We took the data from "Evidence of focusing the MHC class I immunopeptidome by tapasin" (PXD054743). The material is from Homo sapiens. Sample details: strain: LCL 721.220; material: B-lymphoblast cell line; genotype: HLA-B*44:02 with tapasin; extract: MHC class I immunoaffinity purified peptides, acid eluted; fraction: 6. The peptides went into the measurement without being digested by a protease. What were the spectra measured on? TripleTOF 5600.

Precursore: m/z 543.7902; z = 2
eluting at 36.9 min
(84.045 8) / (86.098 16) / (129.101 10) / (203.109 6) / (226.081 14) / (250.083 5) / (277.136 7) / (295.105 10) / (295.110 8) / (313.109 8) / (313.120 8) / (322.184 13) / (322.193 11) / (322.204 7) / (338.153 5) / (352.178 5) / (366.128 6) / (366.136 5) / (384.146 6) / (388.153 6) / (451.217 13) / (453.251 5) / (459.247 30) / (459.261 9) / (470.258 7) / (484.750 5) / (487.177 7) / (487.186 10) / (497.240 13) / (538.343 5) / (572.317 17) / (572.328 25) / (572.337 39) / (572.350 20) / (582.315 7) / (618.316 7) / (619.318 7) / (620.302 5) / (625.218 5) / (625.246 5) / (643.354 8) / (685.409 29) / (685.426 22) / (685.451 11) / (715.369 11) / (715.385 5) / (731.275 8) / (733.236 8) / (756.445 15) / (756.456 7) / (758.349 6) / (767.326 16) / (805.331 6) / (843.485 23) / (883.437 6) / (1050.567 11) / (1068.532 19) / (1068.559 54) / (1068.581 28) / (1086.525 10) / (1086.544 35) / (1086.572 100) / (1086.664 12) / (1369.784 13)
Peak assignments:
mz,ion
322.184,y2
459.247,y3
572.328,y4
685.409,y5
756.456,y6
843.485,y7
470.258,y8-H2O++
226.081,b2-H2O
313.109,b3-H2O
384.146,b4-H2O
497.240,b5-H2O
1086.572,parent
84.045,Imm-E-H2O
86.098,Imm-L/I
Sequence: ENSAILHRF [99%]
PTMs: none
Intensity explained: 34%
Bond coverage: 6 of 8
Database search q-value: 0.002
Protein: Inactive histone-lysine N-methyltransferase 2E (KMT2E, Q8IZD2)
Organism: Homo sapiens
Observed mass: 1085.566 Da
Order not fixed by the main ion series: E1-N2, R8-F9